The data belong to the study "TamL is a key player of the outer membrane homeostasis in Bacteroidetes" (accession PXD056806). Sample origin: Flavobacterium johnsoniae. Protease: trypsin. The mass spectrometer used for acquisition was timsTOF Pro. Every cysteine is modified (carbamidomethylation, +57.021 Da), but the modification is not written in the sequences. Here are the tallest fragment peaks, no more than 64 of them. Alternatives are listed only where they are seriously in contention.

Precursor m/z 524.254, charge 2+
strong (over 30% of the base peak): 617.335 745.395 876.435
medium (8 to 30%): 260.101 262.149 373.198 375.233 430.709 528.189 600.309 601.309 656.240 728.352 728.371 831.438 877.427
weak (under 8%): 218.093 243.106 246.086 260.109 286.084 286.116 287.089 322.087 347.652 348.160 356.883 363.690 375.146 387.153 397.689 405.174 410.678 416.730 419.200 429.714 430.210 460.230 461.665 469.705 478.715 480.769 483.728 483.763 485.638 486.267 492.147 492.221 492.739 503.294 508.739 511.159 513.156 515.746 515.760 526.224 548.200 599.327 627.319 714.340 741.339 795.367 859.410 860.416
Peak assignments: y2+ = 262.149 | y3+ = 375.233 | y4+ = 503.294 | y5+ = 617.335 | y6+ = 745.395 | y6++ = 373.198 | y7+ = 876.435 | y4-NH3+ = 486.267 | y5-H2O+ = 599.327 | y5-NH3+ = 600.309 | y6-NH3+ = 728.371 | y7-NH3+ = 859.410 | y7-H2O++ = 429.714 | y7-NH3++ = 430.210 | b3-NH3+ = 286.084 | b5-NH3+ = 528.189 | b6-NH3+ = 656.240 | precursor-NH3++ = 515.746 | internal QN = 243.106
Putative peptide: GNMQNQISR (prob. 99%)
Modifications: none
Monoisotopic mass: 1046.4927 Da
Cleavages seen: 6 of 8
Protein match: Porin (SAMN05444388_101124, A0A1M5FVJ1)
Residues: 24-32
Species: Flavobacterium johnsoniae
Observed mass: 1046.493 Da
Termini: one end was not made by the enzyme
Order taken from the database: G1-N2, S8-R9